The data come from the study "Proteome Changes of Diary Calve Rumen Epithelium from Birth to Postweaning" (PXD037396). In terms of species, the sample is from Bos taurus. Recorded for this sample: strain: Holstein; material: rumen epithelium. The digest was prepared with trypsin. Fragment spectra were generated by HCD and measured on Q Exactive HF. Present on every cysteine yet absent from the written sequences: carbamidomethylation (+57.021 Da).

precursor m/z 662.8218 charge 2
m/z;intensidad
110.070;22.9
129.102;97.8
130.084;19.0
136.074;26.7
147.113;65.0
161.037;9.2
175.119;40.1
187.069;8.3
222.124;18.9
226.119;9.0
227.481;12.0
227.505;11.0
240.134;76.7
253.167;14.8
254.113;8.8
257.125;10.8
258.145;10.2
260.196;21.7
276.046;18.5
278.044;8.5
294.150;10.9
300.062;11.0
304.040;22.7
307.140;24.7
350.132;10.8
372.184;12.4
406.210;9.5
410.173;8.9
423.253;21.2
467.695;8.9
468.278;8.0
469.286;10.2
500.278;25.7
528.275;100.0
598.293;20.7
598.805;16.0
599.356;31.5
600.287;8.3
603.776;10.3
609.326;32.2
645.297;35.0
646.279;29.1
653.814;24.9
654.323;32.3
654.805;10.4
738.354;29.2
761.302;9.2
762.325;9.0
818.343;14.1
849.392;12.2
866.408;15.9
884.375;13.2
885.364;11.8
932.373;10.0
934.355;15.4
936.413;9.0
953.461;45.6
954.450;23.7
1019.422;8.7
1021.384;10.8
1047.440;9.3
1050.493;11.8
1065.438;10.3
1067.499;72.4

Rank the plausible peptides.
1. EKNSQEGEYIK | confident

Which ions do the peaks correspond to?
129.102 (y1-H2O) | 240.134 (b2-H2O) | 1067.499 (y9) | 147.113 (y1) | 953.461 (y8) | 609.326 (y5) | 738.354 (y6) | 136.074 (immonium Y) | 653.814 (p-H2O++) | 260.196 (y2) | 423.253 (y3) | 598.293 (y10++) | 130.084 (y1-NH3) | 884.375 (b8-H2O) | 372.184 (b3) | 849.392 (y7-NH3) | 1050.493 (y9-NH3) | 885.364 (b8-NH3) | 350.132 (GEY internal) | 1065.438 (b9) | 258.145 (b2) | 1047.440 (b9-H2O) | 936.413 (y8-NH3) | 187.069 (EG internal)

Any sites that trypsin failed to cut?
missed=1; after K2.

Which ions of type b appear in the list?
b2, b3 and b9.